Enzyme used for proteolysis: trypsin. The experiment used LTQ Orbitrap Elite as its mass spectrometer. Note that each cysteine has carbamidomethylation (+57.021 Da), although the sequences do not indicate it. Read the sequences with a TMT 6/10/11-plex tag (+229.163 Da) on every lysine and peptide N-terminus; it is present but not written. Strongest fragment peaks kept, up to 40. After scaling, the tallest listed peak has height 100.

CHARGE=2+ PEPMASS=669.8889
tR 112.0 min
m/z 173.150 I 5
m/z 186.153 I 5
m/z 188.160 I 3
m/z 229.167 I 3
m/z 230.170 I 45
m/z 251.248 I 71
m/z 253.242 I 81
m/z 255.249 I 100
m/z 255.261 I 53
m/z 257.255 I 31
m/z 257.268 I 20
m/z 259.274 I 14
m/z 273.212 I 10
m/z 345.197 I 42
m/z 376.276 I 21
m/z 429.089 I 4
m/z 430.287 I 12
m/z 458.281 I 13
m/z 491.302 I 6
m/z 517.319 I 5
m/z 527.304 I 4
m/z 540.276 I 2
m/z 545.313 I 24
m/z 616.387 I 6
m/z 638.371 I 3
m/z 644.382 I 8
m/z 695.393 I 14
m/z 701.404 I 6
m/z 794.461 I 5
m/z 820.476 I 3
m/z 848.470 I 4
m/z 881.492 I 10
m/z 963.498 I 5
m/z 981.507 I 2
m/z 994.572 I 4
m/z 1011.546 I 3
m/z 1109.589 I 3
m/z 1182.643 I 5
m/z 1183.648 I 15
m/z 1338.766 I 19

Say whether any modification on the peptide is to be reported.
Modifications to report: none.

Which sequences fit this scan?
DISVGFDK (confidence 99%)

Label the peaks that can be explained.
{"cleaved tag": 230.170, "b1": 345.197, "b3": 545.313, "y1": 376.276, "parent": 1338.766, "y4": 695.393, "b2": 458.281, "a2": 430.287, "y6": 881.492, "b4": 644.382, "y2": 491.302, "b5": 701.404, "a4": 616.387, "a3": 517.319, "b7": 963.498, "y5": 794.461, "y7": 994.572, "b3-H2O": 527.304, "b6": 848.470, "a6": 820.476, "y3": 638.371}

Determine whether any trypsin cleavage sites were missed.
None present.

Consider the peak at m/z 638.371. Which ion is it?
m/z 638.371 is identified as y3, representing the last 3 residues (FDK), charge 1+.